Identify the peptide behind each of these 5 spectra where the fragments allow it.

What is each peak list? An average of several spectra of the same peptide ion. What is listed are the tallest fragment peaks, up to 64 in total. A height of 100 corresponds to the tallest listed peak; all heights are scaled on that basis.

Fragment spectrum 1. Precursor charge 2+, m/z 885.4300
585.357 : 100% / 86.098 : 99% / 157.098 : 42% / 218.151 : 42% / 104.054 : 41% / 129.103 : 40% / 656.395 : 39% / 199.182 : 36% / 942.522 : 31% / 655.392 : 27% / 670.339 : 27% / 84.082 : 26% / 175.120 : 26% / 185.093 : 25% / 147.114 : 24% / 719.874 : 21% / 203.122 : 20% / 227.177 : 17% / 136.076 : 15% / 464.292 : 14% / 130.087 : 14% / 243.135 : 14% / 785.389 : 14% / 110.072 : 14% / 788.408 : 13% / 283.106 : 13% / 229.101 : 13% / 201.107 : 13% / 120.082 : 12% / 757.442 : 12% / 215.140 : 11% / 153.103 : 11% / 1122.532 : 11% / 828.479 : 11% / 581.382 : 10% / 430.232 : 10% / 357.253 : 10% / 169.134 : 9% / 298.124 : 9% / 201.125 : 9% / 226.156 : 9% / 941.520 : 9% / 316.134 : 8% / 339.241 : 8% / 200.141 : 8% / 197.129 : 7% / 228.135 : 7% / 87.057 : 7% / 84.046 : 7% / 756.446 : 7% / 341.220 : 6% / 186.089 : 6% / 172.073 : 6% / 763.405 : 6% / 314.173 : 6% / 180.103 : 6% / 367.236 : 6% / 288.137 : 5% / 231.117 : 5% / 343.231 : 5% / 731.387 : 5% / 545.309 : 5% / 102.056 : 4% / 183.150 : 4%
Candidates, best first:
  SPM(+15.99)VGTFYRTPSPDAK (80%)
  SPMVGTFYRTP(+15.99)SPDAK (5%)
Peak identities (first sequence):
585.357 : 100% (n/a) / 86.098 : 99% (n/a) / 157.098 : 42% (a2) / 218.151 : 42% (y2) / 104.054 : 41% (imm. M) / 129.103 : 40% (y1-H2O) / 656.395 : 39% (n/a) / 199.182 : 36% (n/a) / 942.522 : 31% (n/a) / 655.392 : 27% (n/a) / 670.339 : 27% (y12++) / 84.082 : 26% (imm. K-NH3) / 175.120 : 26% (n/a) / 185.093 : 25% (b2) / 147.114 : 24% (y1) / 719.874 : 21% (y13++) / 203.122 : 20% (n/a) / 227.177 : 17% (n/a) / 136.076 : 15% (imm. Y) / 464.292 : 14% (n/a) / 130.087 : 14% (y1-NH3) / 243.135 : 14% (n/a) / 785.389 : 14% (n/a) / 110.072 : 14% (n/a) / 788.408 : 13% (n/a) / 283.106 : 13% (n/a) / 229.101 : 13% (n/a) / 201.107 : 13% (n/a) / 120.082 : 12% (imm. F) / 757.442 : 12% (n/a) / 215.140 : 11% (n/a) / 153.103 : 11% (n/a) / 1122.532 : 11% (n/a) / 828.479 : 11% (n/a) / 581.382 : 10% (n/a) / 430.232 : 10% (y4) / 357.253 : 10% (n/a) / 169.134 : 9% (n/a) / 298.124 : 9% (n/a) / 201.125 : 9% (y2-NH3) / 226.156 : 9% (n/a) / 941.520 : 9% (n/a) / 316.134 : 8% (n/a) / 339.241 : 8% (n/a) / 200.141 : 8% (y2-H2O) / 197.129 : 7% (n/a) / 228.135 : 7% (n/a) / 87.057 : 7% (n/a) / 84.046 : 7% (n/a) / 756.446 : 7% (n/a) / 341.220 : 6% (n/a) / 186.089 : 6% (n/a) / 172.073 : 6% (n/a) / 763.405 : 6% (n/a) / 314.173 : 6% (n/a) / 180.103 : 6% (n/a) / 367.236 : 6% (n/a) / 288.137 : 5% (n/a) / 231.117 : 5% (n/a) / 343.231 : 5% (n/a) / 731.387 : 5% (n/a) / 545.309 : 5% (n/a) / 102.056 : 4% (n/a) / 183.150 : 4% (n/a)

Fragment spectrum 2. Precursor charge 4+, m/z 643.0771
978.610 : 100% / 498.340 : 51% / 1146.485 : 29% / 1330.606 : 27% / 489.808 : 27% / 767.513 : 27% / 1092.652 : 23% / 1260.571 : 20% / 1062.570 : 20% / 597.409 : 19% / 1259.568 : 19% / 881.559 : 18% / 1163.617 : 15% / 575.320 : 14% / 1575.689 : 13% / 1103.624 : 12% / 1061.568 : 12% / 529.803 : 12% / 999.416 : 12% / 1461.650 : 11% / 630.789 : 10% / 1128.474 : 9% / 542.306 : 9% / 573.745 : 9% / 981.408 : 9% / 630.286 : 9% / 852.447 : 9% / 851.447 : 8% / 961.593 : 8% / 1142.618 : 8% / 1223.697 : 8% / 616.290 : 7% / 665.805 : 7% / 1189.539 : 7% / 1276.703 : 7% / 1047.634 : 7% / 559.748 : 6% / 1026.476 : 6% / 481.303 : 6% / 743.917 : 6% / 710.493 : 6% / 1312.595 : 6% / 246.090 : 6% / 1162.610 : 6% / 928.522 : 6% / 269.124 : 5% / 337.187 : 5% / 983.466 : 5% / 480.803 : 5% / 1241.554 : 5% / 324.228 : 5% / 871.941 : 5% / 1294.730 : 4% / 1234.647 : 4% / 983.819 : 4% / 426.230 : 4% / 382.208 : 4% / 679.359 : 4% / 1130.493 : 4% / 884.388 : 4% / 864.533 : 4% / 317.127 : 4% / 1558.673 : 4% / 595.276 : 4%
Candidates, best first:
  EFGINHDADFLAM(+15.99)NPNGLVPLLR (99%)
Formula: C115H177N31O34S
Calculated monoisotopic mass: 2568.2795 Da
Explained intensity: 62%
Peak identities:
978.610 : 100% (y9) / 498.340 : 51% (y4) / 1146.485 : 29% (b10) / 1330.606 : 27% (b12) / 489.808 : 27% (y9++) / 767.513 : 27% (y7) / 1092.652 : 23% (y10) / 1260.571 : 20% (b11 M+1) / 1062.570 : 20% (n/a) / 597.409 : 19% (y5) / 1259.568 : 19% (b11) / 881.559 : 18% (y8) / 1163.617 : 15% (n/a) / 575.320 : 14% (n/a) / 1575.689 : 13% (n/a) / 1103.624 : 12% (n/a) / 1061.568 : 12% (n/a) / 529.803 : 12% (n/a) / 999.416 : 12% (b9) / 1461.650 : 11% (n/a) / 630.789 : 10% (b11++ M+1) / 1128.474 : 9% (b10-H2O) / 542.306 : 9% (n/a) / 573.745 : 9% (b10++) / 981.408 : 9% (b9-H2O) / 630.286 : 9% (b11++) / 852.447 : 9% (n/a) / 851.447 : 8% (n/a) / 961.593 : 8% (n/a) / 1142.618 : 8% (n/a) / 1223.697 : 8% (n/a) / 616.290 : 7% (n/a) / 665.805 : 7% (b12++) / 1189.539 : 7% (n/a) / 1276.703 : 7% (n/a) / 1047.634 : 7% (n/a) / 559.748 : 6% (n/a) / 1026.476 : 6% (n/a) / 481.303 : 6% (n/a) / 743.917 : 6% (n/a) / 710.493 : 6% (y6) / 1312.595 : 6% (b12-H2O) / 246.090 : 6% (n/a) / 1162.610 : 6% (n/a) / 928.522 : 6% (n/a) / 269.124 : 5% (int. PNG) / 337.187 : 5% (n/a) / 983.466 : 5% (n/a) / 480.803 : 5% (n/a) / 1241.554 : 5% (b11-H2O) / 324.228 : 5% (int. PLL) / 871.941 : 5% (n/a) / 1294.730 : 4% (n/a) / 1234.647 : 4% (n/a) / 983.819 : 4% (n/a) / 426.230 : 4% (n/a) / 382.208 : 4% (int. PNGL) / 679.359 : 4% (n/a) / 1130.493 : 4% (n/a) / 884.388 : 4% (b8) / 864.533 : 4% (y8-NH3) / 317.127 : 4% (n/a) / 1558.673 : 4% (n/a) / 595.276 : 4% (n/a)

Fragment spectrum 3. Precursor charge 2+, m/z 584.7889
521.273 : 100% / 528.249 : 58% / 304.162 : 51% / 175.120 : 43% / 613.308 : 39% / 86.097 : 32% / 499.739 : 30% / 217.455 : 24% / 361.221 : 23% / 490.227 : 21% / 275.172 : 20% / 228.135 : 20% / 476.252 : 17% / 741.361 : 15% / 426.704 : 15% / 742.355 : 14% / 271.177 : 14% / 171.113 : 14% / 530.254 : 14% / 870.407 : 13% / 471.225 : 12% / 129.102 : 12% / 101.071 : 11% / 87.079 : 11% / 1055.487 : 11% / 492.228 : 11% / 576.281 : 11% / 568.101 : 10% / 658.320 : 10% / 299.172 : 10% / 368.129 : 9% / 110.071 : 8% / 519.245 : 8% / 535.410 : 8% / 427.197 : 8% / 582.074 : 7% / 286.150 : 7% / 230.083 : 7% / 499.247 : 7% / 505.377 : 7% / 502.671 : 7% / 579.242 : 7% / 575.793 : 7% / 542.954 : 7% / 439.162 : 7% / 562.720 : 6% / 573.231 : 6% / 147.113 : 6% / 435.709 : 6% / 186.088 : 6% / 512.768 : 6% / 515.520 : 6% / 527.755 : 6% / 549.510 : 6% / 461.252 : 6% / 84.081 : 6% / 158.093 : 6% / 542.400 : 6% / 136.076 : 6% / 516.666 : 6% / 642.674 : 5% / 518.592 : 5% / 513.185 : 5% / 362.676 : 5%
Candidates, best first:
  LGGAQ(+0.98)QHDSVR (50%)
  LGGAQQ(+0.98)HDSVR (45%)
Peak identities (first sequence):
521.273 : 100% (n/a) / 528.249 : 58% (y10++) / 304.162 : 51% (n/a) / 175.120 : 43% (y1) / 613.308 : 39% (y5) / 86.097 : 32% (imm. L/I) / 499.739 : 30% (y9++) / 217.455 : 24% (n/a) / 361.221 : 23% (y3) / 490.227 : 21% (n/a) / 275.172 : 20% (n/a) / 228.135 : 20% (b3) / 476.252 : 17% (y4) / 741.361 : 15% (y6) / 426.704 : 15% (y7-H2O++) / 742.355 : 14% (y6 M+1) / 271.177 : 14% (a4) / 171.113 : 14% (b2) / 530.254 : 14% (n/a) / 870.407 : 13% (y7) / 471.225 : 12% (y8++) / 129.102 : 12% (n/a) / 101.071 : 11% (imm. Q) / 87.079 : 11% (n/a) / 1055.487 : 11% (y10) / 492.228 : 11% (n/a) / 576.281 : 11% (p-NH3++) / 568.101 : 10% (n/a) / 658.320 : 10% (n/a) / 299.172 : 10% (b4) / 368.129 : 9% (n/a) / 110.071 : 8% (imm. H) / 519.245 : 8% (y10-H2O++) / 535.410 : 8% (n/a) / 427.197 : 8% (y7-NH3++) / 582.074 : 7% (n/a) / 286.150 : 7% (n/a) / 230.083 : 7% (n/a) / 499.247 : 7% (n/a) / 505.377 : 7% (n/a) / 502.671 : 7% (n/a) / 579.242 : 7% (n/a) / 575.793 : 7% (p-H2O++) / 542.954 : 7% (n/a) / 439.162 : 7% (n/a) / 562.720 : 6% (n/a) / 573.231 : 6% (n/a) / 147.113 : 6% (n/a) / 435.709 : 6% (y7++) / 186.088 : 6% (int. GGA) / 512.768 : 6% (n/a) / 515.520 : 6% (n/a) / 527.755 : 6% (n/a) / 549.510 : 6% (n/a) / 461.252 : 6% (n/a) / 84.081 : 6% (n/a) / 158.093 : 6% (y1-NH3) / 542.400 : 6% (n/a) / 136.076 : 6% (n/a) / 516.666 : 6% (n/a) / 642.674 : 5% (n/a) / 518.592 : 5% (n/a) / 513.185 : 5% (n/a) / 362.676 : 5% (y6-NH3++)

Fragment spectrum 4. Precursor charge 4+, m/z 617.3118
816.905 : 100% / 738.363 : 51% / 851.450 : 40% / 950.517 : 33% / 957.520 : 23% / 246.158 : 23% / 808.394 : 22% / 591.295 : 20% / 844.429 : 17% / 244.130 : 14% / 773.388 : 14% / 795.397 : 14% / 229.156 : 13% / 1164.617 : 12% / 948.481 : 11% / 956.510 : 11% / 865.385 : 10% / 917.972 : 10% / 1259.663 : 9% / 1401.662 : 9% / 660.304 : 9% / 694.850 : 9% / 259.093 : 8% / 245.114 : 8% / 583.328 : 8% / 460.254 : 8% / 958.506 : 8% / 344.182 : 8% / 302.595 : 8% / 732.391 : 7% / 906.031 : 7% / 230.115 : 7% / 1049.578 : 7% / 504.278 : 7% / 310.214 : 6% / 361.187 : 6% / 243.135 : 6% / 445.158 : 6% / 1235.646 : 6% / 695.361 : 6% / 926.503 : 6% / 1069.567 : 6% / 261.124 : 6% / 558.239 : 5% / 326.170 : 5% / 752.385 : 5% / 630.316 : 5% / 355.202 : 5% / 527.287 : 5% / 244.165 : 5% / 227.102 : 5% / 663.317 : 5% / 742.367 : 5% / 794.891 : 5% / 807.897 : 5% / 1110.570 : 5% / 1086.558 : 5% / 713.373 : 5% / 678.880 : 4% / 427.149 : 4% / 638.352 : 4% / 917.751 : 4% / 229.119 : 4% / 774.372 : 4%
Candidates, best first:
  M(+15.99)AEQSLLAIEEADVVLFMVDAR (90%)
Formula: C107H176N26O36S2
Calculated monoisotopic mass: 2465.2182 Da
Explained intensity: 31%
Peak identities:
816.905 : 100% (n/a) / 738.363 : 51% (y6) / 851.450 : 40% (y7) / 950.517 : 33% (y8) / 957.520 : 23% (n/a) / 246.158 : 23% (y2) / 808.394 : 22% (n/a) / 591.295 : 20% (y5) / 844.429 : 17% (n/a) / 244.130 : 14% (n/a) / 773.388 : 14% (n/a) / 795.397 : 14% (y14-NH3++) / 229.156 : 13% (n/a) / 1164.617 : 12% (y10) / 948.481 : 11% (n/a) / 956.510 : 11% (n/a) / 865.385 : 10% (n/a) / 917.972 : 10% (n/a) / 1259.663 : 9% (n/a) / 1401.662 : 9% (n/a) / 660.304 : 9% (n/a) / 694.850 : 9% (n/a) / 259.093 : 8% (n/a) / 245.114 : 8% (n/a) / 583.328 : 8% (n/a) / 460.254 : 8% (y4) / 958.506 : 8% (n/a) / 344.182 : 8% (n/a) / 302.595 : 8% (n/a) / 732.391 : 7% (n/a) / 906.031 : 7% (n/a) / 230.115 : 7% (n/a) / 1049.578 : 7% (y9) / 504.278 : 7% (n/a) / 310.214 : 6% (n/a) / 361.187 : 6% (y3) / 243.135 : 6% (n/a) / 445.158 : 6% (int. EEAD) / 1235.646 : 6% (y11) / 695.361 : 6% (n/a) / 926.503 : 6% (n/a) / 1069.567 : 6% (n/a) / 261.124 : 6% (n/a) / 558.239 : 5% (n/a) / 326.170 : 5% (n/a) / 752.385 : 5% (n/a) / 630.316 : 5% (n/a) / 355.202 : 5% (n/a) / 527.287 : 5% (n/a) / 244.165 : 5% (n/a) / 227.102 : 5% (n/a) / 663.317 : 5% (n/a) / 742.367 : 5% (n/a) / 794.891 : 5% (n/a) / 807.897 : 5% (n/a) / 1110.570 : 5% (n/a) / 1086.558 : 5% (n/a) / 713.373 : 5% (n/a) / 678.880 : 4% (n/a) / 427.149 : 4% (n/a) / 638.352 : 4% (n/a) / 917.751 : 4% (n/a) / 229.119 : 4% (n/a) / 774.372 : 4% (n/a)

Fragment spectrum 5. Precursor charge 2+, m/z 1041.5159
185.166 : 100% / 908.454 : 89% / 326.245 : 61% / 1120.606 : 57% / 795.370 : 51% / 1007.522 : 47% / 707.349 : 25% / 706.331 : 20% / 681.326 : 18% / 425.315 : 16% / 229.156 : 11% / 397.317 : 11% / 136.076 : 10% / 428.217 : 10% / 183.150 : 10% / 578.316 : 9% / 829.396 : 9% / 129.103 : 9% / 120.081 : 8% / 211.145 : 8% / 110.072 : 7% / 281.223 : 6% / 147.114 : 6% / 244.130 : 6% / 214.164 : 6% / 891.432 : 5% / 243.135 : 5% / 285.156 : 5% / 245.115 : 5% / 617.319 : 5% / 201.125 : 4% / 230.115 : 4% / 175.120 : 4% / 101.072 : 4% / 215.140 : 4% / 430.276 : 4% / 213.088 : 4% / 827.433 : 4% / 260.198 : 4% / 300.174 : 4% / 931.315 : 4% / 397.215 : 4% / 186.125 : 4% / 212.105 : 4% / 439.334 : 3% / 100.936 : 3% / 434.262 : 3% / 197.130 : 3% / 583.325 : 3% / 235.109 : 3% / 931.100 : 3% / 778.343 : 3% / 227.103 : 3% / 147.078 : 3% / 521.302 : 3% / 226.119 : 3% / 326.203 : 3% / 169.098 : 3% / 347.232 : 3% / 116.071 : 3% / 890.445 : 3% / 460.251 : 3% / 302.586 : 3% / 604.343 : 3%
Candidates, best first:
  EM(+15.99)NEFPVVLVINCGSSSIK (95%)
Formula: C90H148N22O30S2
Calculated monoisotopic mass: 2081.0173 Da
Explained intensity: 54%
Peak identities:
185.166 : 100% (n/a) / 908.454 : 89% (y9) / 326.245 : 61% (int. LVI) / 1120.606 : 57% (y11) / 795.370 : 51% (y8) / 1007.522 : 47% (y10) / 707.349 : 25% (n/a) / 706.331 : 20% (n/a) / 681.326 : 18% (y7) / 425.315 : 16% (int. VLVI) / 229.156 : 11% (n/a) / 397.317 : 11% (n/a) / 136.076 : 10% (n/a) / 428.217 : 10% (n/a) / 183.150 : 10% (n/a) / 578.316 : 9% (y6) / 829.396 : 9% (n/a) / 129.103 : 9% (y1-H2O) / 120.081 : 8% (imm. F) / 211.145 : 8% (n/a) / 110.072 : 7% (n/a) / 281.223 : 6% (n/a) / 147.114 : 6% (y1) / 244.130 : 6% (n/a) / 214.164 : 6% (n/a) / 891.432 : 5% (y9-NH3) / 243.135 : 5% (n/a) / 285.156 : 5% (n/a) / 245.115 : 5% (n/a) / 617.319 : 5% (n/a) / 201.125 : 4% (int. SI) / 230.115 : 4% (n/a) / 175.120 : 4% (n/a) / 101.072 : 4% (n/a) / 215.140 : 4% (n/a) / 430.276 : 4% (n/a) / 213.088 : 4% (b2-CH4SO) / 827.433 : 4% (n/a) / 260.198 : 4% (y2) / 300.174 : 4% (n/a) / 931.315 : 4% (n/a) / 397.215 : 4% (n/a) / 186.125 : 4% (n/a) / 212.105 : 4% (n/a) / 439.334 : 3% (n/a) / 100.936 : 3% (n/a) / 434.262 : 3% (y4) / 197.130 : 3% (int. PV) / 583.325 : 3% (n/a) / 235.109 : 3% (n/a) / 931.100 : 3% (n/a) / 778.343 : 3% (y8-NH3) / 227.103 : 3% (n/a) / 147.078 : 3% (n/a) / 521.302 : 3% (n/a) / 226.119 : 3% (n/a) / 326.203 : 3% (n/a) / 169.098 : 3% (n/a) / 347.232 : 3% (y3) / 116.071 : 3% (n/a) / 890.445 : 3% (y9-H2O) / 460.251 : 3% (n/a) / 302.586 : 3% (n/a) / 604.343 : 3% (n/a)

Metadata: Derived from Escherichia coli. The method of fragmentation was HCD.